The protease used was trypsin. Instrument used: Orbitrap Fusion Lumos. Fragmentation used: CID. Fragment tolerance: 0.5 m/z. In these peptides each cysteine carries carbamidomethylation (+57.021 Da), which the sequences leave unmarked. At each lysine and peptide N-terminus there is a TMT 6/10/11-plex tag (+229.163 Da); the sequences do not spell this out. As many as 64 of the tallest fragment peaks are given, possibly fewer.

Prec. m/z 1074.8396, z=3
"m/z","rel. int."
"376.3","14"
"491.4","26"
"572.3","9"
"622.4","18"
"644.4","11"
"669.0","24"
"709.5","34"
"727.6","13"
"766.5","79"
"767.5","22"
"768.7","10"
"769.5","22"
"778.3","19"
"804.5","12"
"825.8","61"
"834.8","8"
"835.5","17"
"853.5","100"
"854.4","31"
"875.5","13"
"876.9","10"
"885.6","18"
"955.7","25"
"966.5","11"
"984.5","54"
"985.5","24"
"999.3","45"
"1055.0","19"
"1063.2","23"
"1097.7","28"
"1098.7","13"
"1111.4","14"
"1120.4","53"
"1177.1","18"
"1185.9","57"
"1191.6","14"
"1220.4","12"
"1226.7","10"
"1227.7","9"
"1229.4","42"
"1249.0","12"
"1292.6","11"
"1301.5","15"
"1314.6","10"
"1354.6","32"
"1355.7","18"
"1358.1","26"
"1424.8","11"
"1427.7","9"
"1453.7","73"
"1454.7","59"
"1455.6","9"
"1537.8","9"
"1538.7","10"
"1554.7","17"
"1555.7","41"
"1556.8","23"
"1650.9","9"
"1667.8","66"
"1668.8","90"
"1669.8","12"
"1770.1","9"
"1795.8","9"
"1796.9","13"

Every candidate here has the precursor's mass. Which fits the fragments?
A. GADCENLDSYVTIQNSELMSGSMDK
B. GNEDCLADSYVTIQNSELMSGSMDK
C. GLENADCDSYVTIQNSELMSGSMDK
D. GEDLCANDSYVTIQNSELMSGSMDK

D, GEDLCANDSYVTIQNSELMSGSMDK.

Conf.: confident, 99%
Identified fragments:
| m/z | ion |
|---|---|
| 376.3 | y1 |
| 491.4 | y2 |
| 622.4 | y3 |
| 709.5 | y4 |
| 766.5 | y5 |
| 853.5 | y6 |
| 984.5 | y7 |
| 1097.7 | y8 |
| 1226.7 | y9 |
| 1427.7 | y11 |
| 1555.7 | y12 |
| 1668.8 | y13 |
| 885.6 | y14 2+ |
| 644.4 | b4 |
| 804.5 | b5 |
| 875.5 | b6 |
| 1191.6 | b9 |
| 1354.6 | b10 |
| 1453.7 | b11 |
| 727.6 | b11 2+ |
| 1554.7 | b12 |
| 1667.8 | b13 |
| 1795.8 | b14 |
| 955.7 | b15 2+ |
| 999.3 | b16 2+ |
| 1120.4 | b18 2+ |
| 1185.9 | b19 2+ |
| 1229.4 | b20 2+ |
| 1301.5 | b22 2+ |
| 966.5 | y7-H2O |
| 1538.7 | y12-NH3 |
| 778.3 | y12 2+ or b12 2+ |
| 834.8 | b13 2+ or y13 2+ |
| 1537.8 | y12-H2O or b12-NH3 |
| 1650.9 | y13-H2O or b13-NH3 |
| 767.5 | y5 isotope |
| 854.4 | y6 isotope |
| 985.5 | y7 isotope |
| 1098.7 | y8 isotope |
| 1227.7 | y9 isotope |
| 1355.7 | b10 isotope |
| 1454.7 | b11 isotope |
| 1556.8 | y12 isotope |
| 1669.8 | y13 isotope |